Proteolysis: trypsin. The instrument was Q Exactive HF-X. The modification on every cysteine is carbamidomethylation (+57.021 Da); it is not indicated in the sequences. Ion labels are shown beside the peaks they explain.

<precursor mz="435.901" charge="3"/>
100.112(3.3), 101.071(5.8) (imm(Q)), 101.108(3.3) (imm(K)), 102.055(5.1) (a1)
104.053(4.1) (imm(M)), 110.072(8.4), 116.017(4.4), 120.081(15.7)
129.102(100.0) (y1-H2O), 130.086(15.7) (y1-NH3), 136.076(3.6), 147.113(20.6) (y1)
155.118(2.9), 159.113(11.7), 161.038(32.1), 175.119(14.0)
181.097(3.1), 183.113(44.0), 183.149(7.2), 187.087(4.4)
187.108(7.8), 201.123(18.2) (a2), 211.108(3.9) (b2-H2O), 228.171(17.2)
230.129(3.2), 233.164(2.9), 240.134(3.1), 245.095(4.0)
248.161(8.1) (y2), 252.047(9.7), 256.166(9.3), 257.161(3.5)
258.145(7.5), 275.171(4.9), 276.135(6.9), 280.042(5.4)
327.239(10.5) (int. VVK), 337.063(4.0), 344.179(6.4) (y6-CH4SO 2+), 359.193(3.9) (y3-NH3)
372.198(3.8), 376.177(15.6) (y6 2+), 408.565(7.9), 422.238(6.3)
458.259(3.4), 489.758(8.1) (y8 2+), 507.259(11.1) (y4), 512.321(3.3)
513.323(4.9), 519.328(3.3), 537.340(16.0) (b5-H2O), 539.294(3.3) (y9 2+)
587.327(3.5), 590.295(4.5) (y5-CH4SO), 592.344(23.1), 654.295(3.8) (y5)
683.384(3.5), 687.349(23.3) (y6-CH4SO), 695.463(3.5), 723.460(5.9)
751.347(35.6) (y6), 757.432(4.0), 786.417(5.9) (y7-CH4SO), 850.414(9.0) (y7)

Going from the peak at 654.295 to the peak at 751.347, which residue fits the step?
Peak-to-peak difference 97.052; matches proline (P), residue mass 97.053.

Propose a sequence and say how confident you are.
{"EVVKVPM[Oxidation]MQTK": "95%"}

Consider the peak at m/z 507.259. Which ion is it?
The peak at m/z 507.259 is the ion y4, which here means the last 4 residues (MQTK), charge 1+.